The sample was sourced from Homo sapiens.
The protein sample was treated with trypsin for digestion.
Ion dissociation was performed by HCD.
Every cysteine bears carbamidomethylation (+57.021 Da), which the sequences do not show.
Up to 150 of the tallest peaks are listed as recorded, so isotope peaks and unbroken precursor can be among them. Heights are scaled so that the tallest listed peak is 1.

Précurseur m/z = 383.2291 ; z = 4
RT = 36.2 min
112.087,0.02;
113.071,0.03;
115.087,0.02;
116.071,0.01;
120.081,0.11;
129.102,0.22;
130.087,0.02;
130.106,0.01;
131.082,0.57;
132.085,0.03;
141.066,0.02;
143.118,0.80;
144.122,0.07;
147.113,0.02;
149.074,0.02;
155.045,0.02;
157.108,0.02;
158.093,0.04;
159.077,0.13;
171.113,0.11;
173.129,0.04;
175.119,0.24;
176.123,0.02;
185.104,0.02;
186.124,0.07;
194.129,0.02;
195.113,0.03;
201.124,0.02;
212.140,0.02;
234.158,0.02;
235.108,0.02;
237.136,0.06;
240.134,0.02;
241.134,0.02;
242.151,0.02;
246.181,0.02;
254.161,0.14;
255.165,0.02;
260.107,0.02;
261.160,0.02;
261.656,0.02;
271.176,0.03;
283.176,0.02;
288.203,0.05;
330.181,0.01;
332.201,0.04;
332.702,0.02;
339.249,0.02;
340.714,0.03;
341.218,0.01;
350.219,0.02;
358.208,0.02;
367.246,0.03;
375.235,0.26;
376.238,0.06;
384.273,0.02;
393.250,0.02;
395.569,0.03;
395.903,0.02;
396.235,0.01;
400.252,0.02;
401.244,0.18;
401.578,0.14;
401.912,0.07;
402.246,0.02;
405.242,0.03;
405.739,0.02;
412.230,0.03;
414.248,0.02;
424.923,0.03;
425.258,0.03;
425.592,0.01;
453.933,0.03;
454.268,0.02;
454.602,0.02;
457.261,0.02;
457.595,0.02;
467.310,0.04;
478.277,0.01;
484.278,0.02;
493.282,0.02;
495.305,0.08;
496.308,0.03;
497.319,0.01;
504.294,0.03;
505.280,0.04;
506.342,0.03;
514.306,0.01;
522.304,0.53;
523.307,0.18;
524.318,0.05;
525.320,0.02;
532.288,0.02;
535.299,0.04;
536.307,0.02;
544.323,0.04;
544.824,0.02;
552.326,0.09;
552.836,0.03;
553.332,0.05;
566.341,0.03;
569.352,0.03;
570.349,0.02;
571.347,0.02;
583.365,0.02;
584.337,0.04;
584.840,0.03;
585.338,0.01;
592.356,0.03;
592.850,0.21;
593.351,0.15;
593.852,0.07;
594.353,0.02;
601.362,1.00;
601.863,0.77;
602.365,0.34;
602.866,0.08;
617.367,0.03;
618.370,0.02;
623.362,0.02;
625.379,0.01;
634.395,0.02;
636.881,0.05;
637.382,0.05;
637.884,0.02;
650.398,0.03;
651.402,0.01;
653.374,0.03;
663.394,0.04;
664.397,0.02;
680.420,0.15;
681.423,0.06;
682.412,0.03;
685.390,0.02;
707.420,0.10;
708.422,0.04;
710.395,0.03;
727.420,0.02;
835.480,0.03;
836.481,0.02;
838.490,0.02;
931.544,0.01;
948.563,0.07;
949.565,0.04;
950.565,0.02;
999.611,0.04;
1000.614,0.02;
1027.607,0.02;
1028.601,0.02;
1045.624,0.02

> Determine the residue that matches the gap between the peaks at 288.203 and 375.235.
The gap equals 87.032 and corresponds to serine (S), which has a residue mass of 87.032.

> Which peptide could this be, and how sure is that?
1. GLSAPRIQGKFSLR - 99%

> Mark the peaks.
112.087: immonium R-NH3; 120.081: immonium F; 131.082: int. SA-CO; 132.085: int. SA-CO M+1; 141.066: int. SA-H2O; 143.118: a2; 144.122: a2 M+1; 157.108: y1-H2O; 158.093: y1-NH3; 159.077: int. SA; 171.113: b2; 173.129: int. LS-CO; 175.119: y1; 176.123: y1 M+1; 186.124: int. GK; 201.124: int. LS; 235.108: int. FS; 240.134: b3-H2O; 242.151: int. IQ; 254.161: int. PR; 255.165: int. PR M+1; 261.656: y4++; 271.176: y2-NH3; 288.203: y2; 358.208: y3-NH3; 367.246: int. PRI; 375.235: y3; 376.238: y3 M+1; 401.244: y10+++; 401.578: y10+++ M+1; 401.912: y10+++ M+2; 402.246: y10+++ M+3; 412.230: int. SAPR; 424.923: y11+++; 425.258: y11+++ M+1; 425.592: y11+++ M+2; 453.933: y12+++; 454.268: y12+++ M+1; 454.602: y12+++ M+2; 495.305: int. PRIQ; 496.308: int. PRIQ M+1; 504.294: y4-H2O; 505.280: y4-NH3; 522.304: y4; 523.307: y4 M+1; 544.323: y9-NH3++; 544.824: y9-NH3++ M+1; 552.326: int. PRIQG; 552.836: y9++; 553.332: int. PRIQG M+1; 592.356: y10-H2O++; 592.850: y10-NH3++; 593.351: y10-NH3++ M+1; 593.852: y10-NH3++ M+2; 594.353: y10-NH3++ M+3; 601.362: y10++; 601.863: y10++ M+1; 602.365: y10++ M+2; 602.866: y10++ M+3; 636.881: y11++; 637.382: y11++ M+1; 637.884: y11++ M+2; 650.398: y5; 651.402: y5 M+1; 680.420: int. PRIQGK; 681.423: int. PRIQGK M+1; 707.420: y6; 708.422: y6 M+1; 835.480: y7; 836.481: y7 M+1; 931.544: y8-NH3; 948.563: y8; 949.565: y8 M+1; 950.565: y8 M+2

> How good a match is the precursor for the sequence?
Using the theoretical m/z of 383.2282, one obtains an error of +2.3 ppm.

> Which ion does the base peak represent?
Assignment for m/z 601.362: y10++, i.e. the last 10 residues (PRIQGKFSLR), charge 2+.

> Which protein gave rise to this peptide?
Glutaryl-CoA dehydrogenase, mitochondrial (GCDH, Q92947), residues 244 to 257.